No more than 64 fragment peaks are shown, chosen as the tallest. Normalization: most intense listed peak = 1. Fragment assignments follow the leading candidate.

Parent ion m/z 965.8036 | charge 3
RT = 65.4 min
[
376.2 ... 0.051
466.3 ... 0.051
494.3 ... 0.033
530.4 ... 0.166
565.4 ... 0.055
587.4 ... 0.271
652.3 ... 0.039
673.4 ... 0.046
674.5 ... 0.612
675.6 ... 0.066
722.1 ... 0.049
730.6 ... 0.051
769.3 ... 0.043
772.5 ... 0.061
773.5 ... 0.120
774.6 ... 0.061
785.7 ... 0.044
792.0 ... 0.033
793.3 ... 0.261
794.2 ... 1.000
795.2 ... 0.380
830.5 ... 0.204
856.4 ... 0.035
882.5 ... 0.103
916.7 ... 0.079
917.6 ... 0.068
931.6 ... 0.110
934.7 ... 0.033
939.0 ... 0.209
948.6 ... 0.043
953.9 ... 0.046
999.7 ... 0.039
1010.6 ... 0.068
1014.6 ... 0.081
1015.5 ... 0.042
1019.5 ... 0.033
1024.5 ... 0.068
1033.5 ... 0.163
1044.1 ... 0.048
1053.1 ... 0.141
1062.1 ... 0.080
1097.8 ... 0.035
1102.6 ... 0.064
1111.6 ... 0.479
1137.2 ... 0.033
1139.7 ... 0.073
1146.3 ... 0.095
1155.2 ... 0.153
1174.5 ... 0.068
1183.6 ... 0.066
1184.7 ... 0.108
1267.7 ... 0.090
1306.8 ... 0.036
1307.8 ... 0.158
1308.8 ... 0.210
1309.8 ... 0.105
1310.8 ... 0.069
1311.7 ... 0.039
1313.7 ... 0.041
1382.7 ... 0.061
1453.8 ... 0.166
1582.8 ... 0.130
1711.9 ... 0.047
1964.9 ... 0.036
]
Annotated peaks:
y1+: 376.2
b2+: 494.3
y3+: 530.4
b3+: 565.4
y4+: 587.4
b4+: 652.3
y5+: 674.5
y5+ isotope: 675.6
y13++: 722.1
y6+: 773.5
y6+ isotope: 774.6
b12++: 792.0
y7+: 830.5
b13++: 856.4
b6+: 882.5
y8+: 931.6
b7+: 1010.6
b17-H2O++: 1024.5
b17++: 1033.5
b18-H2O++: 1053.1
b18++: 1062.1
b19-H2O++: 1102.6
b19++: 1111.6
b8+: 1139.7
b20-H2O++: 1146.3
b20++: 1155.2
b21-H2O++: 1174.5
b21++: 1183.6
y11+: 1184.7
b9+: 1267.7
y12+: 1313.7
b10+: 1382.7
b11+: 1453.8
b12+: 1582.8
b13+: 1711.9
b16+: 1964.9
Possible identities:
#1 (+229.16)-TYASTEQEQDAEEN(-17.03)GVTGVSGPGK(+229.16) (prob. 70%)
Precursor neutral mass: 2894.389 Da

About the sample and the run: The specimen is from Homo sapiens. The sample: run type: fraction series; strain: Jurkat; material: cells; health: T-cell acute lymphoblastic leukemia cell line; time: 4 hours; tmt channels: vehicle (DMSO) x3, ALV1 1 µM, ALV2 1 µM; fraction: 16. Proteolytic enzyme: trypsin. MS/MS on Orbitrap Fusion Lumos, fragmentation by CID. Expect fragment mass errors of up to 0.5 m/z.